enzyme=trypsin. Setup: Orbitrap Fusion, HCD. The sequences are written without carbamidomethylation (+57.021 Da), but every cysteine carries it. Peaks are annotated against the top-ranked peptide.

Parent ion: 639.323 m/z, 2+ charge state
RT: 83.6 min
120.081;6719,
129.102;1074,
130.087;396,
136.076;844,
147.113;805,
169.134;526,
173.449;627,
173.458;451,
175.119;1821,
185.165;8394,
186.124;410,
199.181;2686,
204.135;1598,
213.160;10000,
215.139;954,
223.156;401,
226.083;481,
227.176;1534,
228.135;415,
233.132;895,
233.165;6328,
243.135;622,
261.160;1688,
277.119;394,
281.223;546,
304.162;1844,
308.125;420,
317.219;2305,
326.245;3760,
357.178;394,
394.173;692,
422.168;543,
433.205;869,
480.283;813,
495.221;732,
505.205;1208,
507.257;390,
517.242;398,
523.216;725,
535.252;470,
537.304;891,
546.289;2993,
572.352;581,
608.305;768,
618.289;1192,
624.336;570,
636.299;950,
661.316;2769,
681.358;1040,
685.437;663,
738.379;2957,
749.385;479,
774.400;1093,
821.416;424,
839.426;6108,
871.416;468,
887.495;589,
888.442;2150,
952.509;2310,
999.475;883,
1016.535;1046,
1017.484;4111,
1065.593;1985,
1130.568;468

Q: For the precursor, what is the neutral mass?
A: Mass (neutral) 1276.631 Da, computed as (m/z − 1.00728) × 2.

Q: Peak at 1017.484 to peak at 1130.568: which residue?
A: A residue mass of 113.084, that of leucine or isoleucine (L/I), matches the observed gap of 113.084.

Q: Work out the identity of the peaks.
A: 175.119 -> y1; 304.162 -> y2; 433.205 -> y3; 546.289 -> y4; 661.316 -> y5; 774.400 -> y6; 888.442 -> y7; 1017.484 -> y8; 1130.568 -> y9; 261.160 -> b2; 871.416 -> y7-NH3; 999.475 -> y8-H2O; 233.165 -> a2; 357.178 -> int LEN; 120.081 -> immonium F

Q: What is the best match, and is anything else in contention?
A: FLENLDIEER (secure, 99%)
Another precursor seems to contribute: VILITGGSGYLGK/2 at m/z 639.38, with 147.113 -> y1; 204.135 -> y2; 213.160 -> b2; 317.219 -> y3; 326.245 -> b3; 480.283 -> y4; 537.304 -> y5; 624.336 -> y6; 681.358 -> y7; 738.379 -> y8; 839.426 -> y9; 952.509 -> y10; 1065.593 -> y11